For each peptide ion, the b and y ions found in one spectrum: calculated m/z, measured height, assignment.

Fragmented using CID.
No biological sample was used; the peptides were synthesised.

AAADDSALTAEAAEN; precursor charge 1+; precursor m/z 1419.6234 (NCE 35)
[444.173,3.0] b5
[531.205,2.0] b6
[602.242,4.0] b7
[604.257,2.0] y6
[705.305,10.0] y7
[715.326,12.0] b8
[816.373,15.0] b9
[818.389,4.0] y8
[887.411,16.0] b10
[976.458,1.0] y10
[1016.453,50.0] b11
[1087.490,57.0] b12
[1158.527,49.0] b13
[1277.549,4.0] y13
[1287.570,100.0] b14

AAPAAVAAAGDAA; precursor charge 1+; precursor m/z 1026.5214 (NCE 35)
[382.208,2.0] b5
[481.277,7.0] b6
[546.252,4.0] y7
[552.314,12.0] b7
[623.351,25.0] b8
[645.320,2.0] y8
[694.388,33.0] b9
[716.357,1.0] y9
[751.410,11.0] b10
[866.437,39.0] b11
[884.447,17.0] y11
[937.474,100.0] b12
[955.484,1.0] y12

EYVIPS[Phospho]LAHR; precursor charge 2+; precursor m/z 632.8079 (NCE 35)
[293.113,9.0] b2
[312.178,3.0] y2
[332.152,6.0] y5^2
[380.679,10.0] y6^2
[383.215,4.0] y3
[392.182,29.0] b3
[437.221,10.0] y7^2
[486.755,9.0] y8^2
[496.299,3.0] y4
[505.266,18.0] b4
[545.752,1.0] b9^2
[568.287,6.0] y9^2
[602.318,7.0] b5
[663.297,16.0] y5
[760.350,100.0] y6
[873.434,8.0] y7
[972.503,2.0] y8
[1090.497,2.0] b9

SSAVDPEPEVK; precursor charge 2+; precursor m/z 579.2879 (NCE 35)
[175.071,2.0] b2
[246.108,18.0] b3
[345.177,26.0] b4
[349.690,3.0] y6^2
[375.224,1.0] y3
[407.203,2.0] y7^2
[460.204,60.0] b5
[472.277,21.0] y4
[492.256,26.0] y9^2
[535.772,12.0] y10^2
[557.257,12.0] b6
[601.319,2.0] y5
[686.299,22.0] b7
[698.372,93.0] y6
[783.352,2.0] b8
[813.399,100.0] y7
[912.395,31.0] b9
[983.504,9.0] y9
[1011.463,17.0] b10

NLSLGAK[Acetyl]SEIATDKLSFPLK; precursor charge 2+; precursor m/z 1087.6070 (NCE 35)
[357.250,27.0] y3
[428.250,1.0] b4
[485.272,2.0] b5
[504.318,13.0] y4
[528.290,2.0] b10^2
[556.309,6.0] b6
[560.324,1.0] y10^2
[591.350,21.0] y5
[614.333,4.0] b12^2
[616.866,3.0] y11^2
[681.387,4.0] y12^2
[704.434,16.0] y6
[724.903,3.0] y13^2
[726.414,9.0] b7
[735.894,1.0] b14^2
[792.436,1.0] b15^2
[809.956,17.0] y14^2
[813.446,6.0] b8
[832.529,43.0] y7
[845.475,16.0] y15^2
[873.985,29.0] y16^2
[909.486,3.0] b17^2
[930.527,43.0] y17^2
[942.489,12.0] b9
[947.556,18.0] y8
[958.012,13.0] b18^2
[974.044,90.0] y18^2
[1014.554,3.0] b19^2
[1030.586,17.0] y19^2
[1048.604,48.0] y9
[1055.573,32.0] b10
[1119.641,77.0] y10
[1126.610,10.0] b11
[1227.658,5.0] b12
[1232.725,56.0] y11
[1342.685,16.0] b13
[1361.767,35.0] y12
[1448.800,100.0] y13
[1470.780,8.0] b14
[1583.864,19.0] b15
[1618.905,36.0] y14
[1670.896,15.0] b16
[1689.942,10.0] y15
[1746.964,39.0] y16
[1817.964,37.0] b17
[1860.048,6.0] y17
[1947.080,4.0] y18

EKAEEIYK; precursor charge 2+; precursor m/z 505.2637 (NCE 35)
[310.176,30.8] y2
[423.260,23.1] y3
[440.742,30.8] y7^2
[552.303,23.1] y4
[681.345,23.1] y5
[752.383,100.0] y6
[863.415,7.7] b7

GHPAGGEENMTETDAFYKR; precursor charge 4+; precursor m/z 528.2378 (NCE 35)
[175.119,3.5] y1
[195.088,10.5] b2
[228.799,1.8] y5^3
[300.824,7.0] y7^3
[303.635,15.8] b7^2
[342.695,10.5] y5^2
[343.838,3.5] y8^3
[363.178,1.8] b4
[368.156,33.3] b8^2
[377.521,12.3] y9^3
[400.208,3.5] y6^2
[420.199,3.5] b5
[421.201,10.5] y10^3
[425.178,24.6] b9^2
[450.732,14.0] y7^2
[459.215,17.5] y11^3
[466.277,3.5] y3
[477.220,21.1] b6
[490.698,47.4] b10^2
[502.229,17.5] y12^3
[515.254,86.0] y8^2
[541.222,8.8] b11^2
[565.777,100.0] y9^2
[583.258,3.5] y15^3
[605.743,12.3] b12^2
[606.263,21.1] b7
[606.937,7.0] y16^3
[613.346,1.8] y4
[631.298,24.6] y10^2
[639.288,10.5] y17^3
[645.944,3.5] b18^3
[656.267,3.5] b13^2
[684.383,7.0] y5
[684.974,3.5] y18^3
[688.319,43.8] y11^2
[713.781,3.5] b14^2
[735.306,12.3] b8
[749.299,1.8] b15^2
[752.840,12.3] y12^2
[849.349,5.3] b9

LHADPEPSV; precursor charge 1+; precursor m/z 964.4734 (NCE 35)
[302.171,34.0] y3
[322.187,7.0] b3
[431.214,1.0] y4
[437.214,51.0] b4
[528.266,51.0] y5
[534.267,4.0] b5
[643.293,17.0] y6
[663.310,100.0] b6
[714.330,12.0] y7
[760.362,3.0] b7
[847.394,16.0] b8
[851.389,13.0] y8

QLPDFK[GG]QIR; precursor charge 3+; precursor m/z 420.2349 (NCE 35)
[175.119,13.0] y1
[208.634,1.0] y3^2
[242.150,7.0] b2
[288.203,17.0] y2
[329.703,20.0] y4^2
[403.238,100.0] y5^2
[416.262,6.0] y3
[454.230,4.0] b4
[460.751,7.0] y6^2
[486.251,1.0] b7^2
[509.277,83.0] y7^2
[542.793,1.0] b8^2
[565.819,2.0] y8^2
[601.298,7.0] b5
[658.399,2.0] y4

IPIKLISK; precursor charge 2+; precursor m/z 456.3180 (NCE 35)
[147.113,2.0] y1
[211.144,4.0] b2
[234.145,5.0] y2
[294.708,1.0] y5^2
[351.250,3.0] y6^2
[399.776,100.0] y7^2
[565.407,2.0] b5
[588.408,5.0] y5
[678.491,4.0] b6
[701.492,11.0] y6
[765.523,4.0] b7
[798.545,10.0] y7

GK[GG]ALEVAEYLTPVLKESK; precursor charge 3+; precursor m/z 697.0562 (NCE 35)
[234.145,2.0] y2
[300.167,6.0] b2
[371.204,6.0] b3
[400.747,5.0] y7^2
[451.271,3.0] y8^2
[484.288,3.0] b4
[491.282,2.0] y4
[507.813,2.0] y9^2
[538.275,1.0] b9^2
[589.345,4.0] y10^2
[594.817,2.0] b10^2
[604.366,1.0] y5
[613.330,4.0] b5
[645.340,2.0] b11^2
[653.866,2.0] y11^2
[689.385,2.0] y12^2
[712.399,2.0] b6
[738.919,7.0] y13^2
[783.436,2.0] b7
[800.488,16.0] y7
[803.440,9.0] y14^2
[859.982,20.0] y15^2
[895.501,100.0] y16^2
[901.535,7.0] y8
[912.479,4.0] b8
[928.512,9.0] b16^2
[1014.619,3.0] y9
[1075.542,2.0] b9
[1177.683,2.0] y10
[1188.626,1.0] b10
[1289.674,2.0] b11

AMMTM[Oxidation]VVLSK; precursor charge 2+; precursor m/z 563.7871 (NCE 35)
[203.085,14.9] b2
[234.145,28.4] y2
[334.125,6.0] b3
[347.229,43.3] y3
[397.228,1.5] y7^2
[435.173,6.0] b4
[446.297,22.4] y4
[462.748,100.0] y8^2
[528.269,17.9] y9^2
[545.366,25.4] y5
[582.208,4.5] b5
[681.277,16.4] b6
[692.401,19.4] y6
[780.345,37.3] b7
[793.449,59.7] y7
[893.429,35.8] b8
[924.489,98.5] y8
[980.461,13.4] b9

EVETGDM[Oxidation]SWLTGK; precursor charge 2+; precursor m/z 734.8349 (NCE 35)
[229.118,4.0] b2
[305.182,80.0] y3
[358.161,12.0] b3
[418.266,64.0] y4
[419.710,1.0] y7^2
[459.209,6.0] b4
[477.223,3.0] y8^2
[505.734,4.0] y9^2
[516.230,4.0] b5
[556.258,98.0] y10^2
[604.345,33.0] y5
[620.779,87.0] y11^2
[631.257,6.0] b6
[670.314,8.0] y12^2
[691.377,50.0] y6
[778.292,6.0] b7
[838.413,29.0] y7
[865.324,5.0] b8
[953.440,32.0] y8
[1010.461,100.0] y9
[1051.404,14.0] b9
[1111.509,88.0] y10
[1164.488,22.0] b10
[1240.551,30.0] y11
[1265.535,19.0] b11
[1322.557,4.0] b12

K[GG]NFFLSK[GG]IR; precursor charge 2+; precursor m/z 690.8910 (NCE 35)
[288.203,13.0] y2
[357.188,17.0] b2
[426.224,1.0] b6^2
[439.266,1.0] y6^2
[504.257,31.0] b3
[512.801,2.0] y7^2
[530.341,31.0] y3
[547.293,2.0] b7^2
[569.822,2.0] y8^2
[603.835,4.0] b8^2
[617.373,100.0] y4
[651.325,31.0] b4
[730.457,81.0] y5
[764.409,39.0] b5
[851.441,11.0] b6
[877.525,87.0] y6
[1024.594,91.0] y7
[1093.579,12.0] b7
[1138.637,15.0] y8
[1206.663,25.0] b8